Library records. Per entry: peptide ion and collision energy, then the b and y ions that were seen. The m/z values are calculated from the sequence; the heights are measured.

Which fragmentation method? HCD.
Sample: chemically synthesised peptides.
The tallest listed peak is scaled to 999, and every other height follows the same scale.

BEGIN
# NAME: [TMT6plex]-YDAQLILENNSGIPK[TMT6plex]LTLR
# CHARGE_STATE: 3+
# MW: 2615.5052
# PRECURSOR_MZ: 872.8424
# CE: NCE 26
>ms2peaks
175.119,350 <y_1>
288.203,50 <y_2>
389.251,100 <y_3>
393.234,200 <b_1>
478.826,549 <y_6 2+>
502.335,100 <y_4>
508.260,599 <b_2>
535.368,100 <y_7 2+>
563.879,100 <y_8 2+>
579.298,200 <b_3>
607.395,150 <y_9 2+>
664.417,150 <y_10 2+>
707.356,699 <b_4>
721.438,400 <y_11 2+>
785.959,200 <y_12 2+>
820.440,999 <b_5>
842.501,250 <y_13 2+>
899.043,150 <y_14 2+>
933.524,799 <b_6>
955.585,100 <y_15 2+>
956.645,849 <y_6>
1019.615,50 <y_16 2+>
1046.608,350 <b_7>
1055.133,250 <y_17 2+>
1112.647,100 <y_18 2+>
1126.751,200 <y_8>
1175.651,200 <b_8>
1213.783,200 <y_9>
1221.704,200 <b_18 2+>
1289.694,50 <b_9>
1327.826,100 <y_10>
1441.869,150 <y_11>
1547.790,50 <b_12>
1570.911,150 <y_12>
1660.874,50 <b_13>
1683.995,150 <y_13>
END

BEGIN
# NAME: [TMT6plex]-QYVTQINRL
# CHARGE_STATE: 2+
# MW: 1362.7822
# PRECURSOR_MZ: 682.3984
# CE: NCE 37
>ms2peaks
288.203,93 <y_2>
358.229,999 <b_1>
402.246,116 <y_3>
515.330,93 <y_4>
521.292,674 <b_2>
616.851,325 <b_8 2+>
620.361,720 <b_3>
643.389,116 <y_5>
721.408,395 <b_4>
744.436,302 <y_6>
843.505,279 <y_7>
849.467,651 <b_5>
962.551,186 <b_6>
1006.568,511 <y_8>
1076.594,139 <b_7>
END

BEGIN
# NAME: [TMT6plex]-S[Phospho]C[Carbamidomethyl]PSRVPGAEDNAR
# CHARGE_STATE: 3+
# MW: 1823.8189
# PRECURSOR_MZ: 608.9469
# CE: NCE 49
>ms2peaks
175.119,979 <y_1>
246.156,170 <y_2>
360.199,999 <y_3>
397.169,110 <b_1>
415.194,50 <y_8 2+>
475.226,230 <y_4>
557.199,40 <b_2>
575.768,30 <b_8 2+>
586.294,30 <y_11 2+>
604.269,50 <y_5>
634.821,50 <y_12 2+>
675.306,70 <y_6>
732.327,310 <y_7>
829.380,719 <y_8>
928.448,100 <y_9>
END

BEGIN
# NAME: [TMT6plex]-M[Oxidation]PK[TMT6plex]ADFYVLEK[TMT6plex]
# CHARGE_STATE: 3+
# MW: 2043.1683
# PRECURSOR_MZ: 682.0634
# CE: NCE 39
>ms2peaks
376.276,914 <y_1>
377.206,255 <b_1>
451.780,21 <b_4 2+>
505.318,765 <y_2>
509.294,414 <b_5 2+>
582.828,96 <b_6 2+>
618.402,999 <y_3>
664.360,149 <b_7 2+>
713.894,53 <b_8 2+>
717.471,414 <y_4>
785.966,42 <y_9 2+>
834.492,617 <y_10 2+>
880.534,170 <y_5>
1027.603,383 <y_6>
1142.630,64 <y_7>
1213.667,53 <y_8>
END

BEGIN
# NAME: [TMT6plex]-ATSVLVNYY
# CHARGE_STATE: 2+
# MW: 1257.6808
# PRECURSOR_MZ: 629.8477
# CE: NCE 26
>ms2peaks
182.081,50 <y_1>
345.145,210 <y_2>
402.255,10 <b_2>
459.187,40 <y_3>
489.287,30 <b_3>
588.355,360 <b_4>
701.440,999 <b_5>
800.508,669 <b_6>
914.551,919 <b_7>
1077.614,50 <b_8>
END

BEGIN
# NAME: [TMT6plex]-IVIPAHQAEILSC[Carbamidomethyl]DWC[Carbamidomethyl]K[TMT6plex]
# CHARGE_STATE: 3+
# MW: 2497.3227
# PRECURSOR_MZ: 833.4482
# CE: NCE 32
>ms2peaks
343.254,60 <b_1>
376.276,120 <y_1>
430.781,230 <b_6 2+>
442.323,80 <b_2>
494.811,519 <b_7 2+>
530.329,390 <b_8 2+>
536.306,150 <y_2>
555.407,240 <b_3>
594.851,999 <b_9 2+>
651.393,350 <b_10 2+>
707.935,90 <b_11 2+>
722.386,210 <y_3>
723.497,310 <b_5>
751.451,30 <b_12 2+>
837.413,100 <y_4>
860.556,110 <b_6>
888.424,20 <y_12 2+>
888.979,50 <b_14 2+>
972.469,20 <y_14 2+>
988.614,10 <b_7>
997.443,140 <y_5>
1084.475,360 <y_6>
1188.694,10 <b_9>
1197.559,230 <y_7>
1310.643,80 <y_8>
1439.686,60 <y_9>
1510.723,80 <y_10>
1638.782,10 <y_11>
END

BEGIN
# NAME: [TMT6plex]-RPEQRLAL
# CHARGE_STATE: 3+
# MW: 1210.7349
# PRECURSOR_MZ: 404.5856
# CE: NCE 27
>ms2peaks
132.102,999 <y_1>
193.639,559 <b_1 2+>
203.139,440 <y_2>
306.687,599 <b_3 2+>
370.716,200 <b_4 2+>
386.271,120 <b_1>
413.743,280 <y_7 2+>
448.767,240 <b_5 2+>
472.324,240 <y_4>
540.827,120 <b_7 2+>
600.383,480 <y_5>
826.478,320 <y_7>
END

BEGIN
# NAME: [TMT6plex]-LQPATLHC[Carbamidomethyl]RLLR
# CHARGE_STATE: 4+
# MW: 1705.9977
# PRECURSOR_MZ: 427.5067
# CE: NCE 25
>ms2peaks
175.119,40 <y_1>
285.497,20 <y_6 3+>
323.192,20 <y_7 3+>
343.254,200 <b_1>
356.875,30 <y_8 3+>
359.213,40 <y_5 2+>
412.905,230 <y_10 3+>
427.743,250 <y_6 2+>
471.313,689 <b_2>
484.285,190 <y_7 2+>
534.808,999 <y_8 2+>
570.327,270 <y_9 2+>
618.853,490 <y_10 2+>
639.403,30 <b_4>
740.450,10 <b_5>
END

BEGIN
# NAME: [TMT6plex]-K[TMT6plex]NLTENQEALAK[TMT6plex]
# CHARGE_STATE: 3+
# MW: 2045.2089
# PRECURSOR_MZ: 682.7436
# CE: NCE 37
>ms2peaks
351.239,210 <b_2 2+>
376.276,729 <y_1>
407.781,240 <b_3 2+>
447.313,879 <y_2>
458.305,360 <b_4 2+>
522.826,460 <b_5 2+>
560.397,639 <y_3>
579.848,609 <b_6 2+>
587.428,80 <b_1>
631.434,839 <y_4>
643.877,689 <b_7 2+>
708.398,999 <b_8 2+>
743.917,579 <b_9 2+>
760.477,330 <y_5>
800.459,180 <b_10 2+>
814.555,70 <b_3>
835.978,100 <b_11 2+>
888.535,110 <y_6>
915.603,70 <b_4>
1002.578,180 <y_7>
1044.645,100 <b_5>
END

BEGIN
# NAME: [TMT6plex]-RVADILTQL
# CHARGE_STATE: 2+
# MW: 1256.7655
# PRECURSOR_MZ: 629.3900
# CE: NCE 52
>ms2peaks
132.102,60 <y_1>
336.206,999 <b_4 2+>
386.271,90 <b_1>
392.748,40 <b_5 2+>
485.340,10 <b_2>
556.377,40 <b_3>
671.404,340 <b_4>
784.488,30 <b_5>
END

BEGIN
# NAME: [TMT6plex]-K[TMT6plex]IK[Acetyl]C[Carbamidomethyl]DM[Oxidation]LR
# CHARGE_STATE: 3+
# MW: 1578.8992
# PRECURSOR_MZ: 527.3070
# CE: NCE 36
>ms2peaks
175.119,260 <y_1>
288.203,40 <y_2>
294.218,110 <b_1 2+>
350.760,60 <b_2 2+>
435.238,100 <y_3>
435.812,160 <b_3 2+>
515.828,60 <b_4 2+>
573.341,999 <b_5 2+>
587.428,20 <b_1>
646.859,130 <b_6 2+>
703.401,50 <b_7 2+>
993.486,10 <y_7>
END

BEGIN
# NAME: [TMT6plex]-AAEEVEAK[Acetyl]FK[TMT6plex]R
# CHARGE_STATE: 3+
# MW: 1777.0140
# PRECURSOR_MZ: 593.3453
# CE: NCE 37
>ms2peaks
175.119,539 <y_1>
301.207,230 <b_1>
340.226,50 <y_3 2+>
372.244,160 <b_2>
425.279,80 <y_4 2+>
460.798,999 <y_5 2+>
501.287,360 <b_3>
525.319,90 <y_6 2+>
532.377,70 <y_2>
574.853,400 <y_7 2+>
630.330,789 <b_4>
639.374,230 <y_8 2+>
679.445,120 <y_3>
703.896,160 <y_9 2+>
729.398,360 <b_5>
739.414,420 <y_10 2+>
802.458,490 <b_10 2+>
849.551,50 <y_4>
858.441,460 <b_6>
920.588,110 <y_5>
929.478,160 <b_7>
1049.630,120 <y_6>
1099.583,60 <b_8>
1148.699,60 <y_7>
END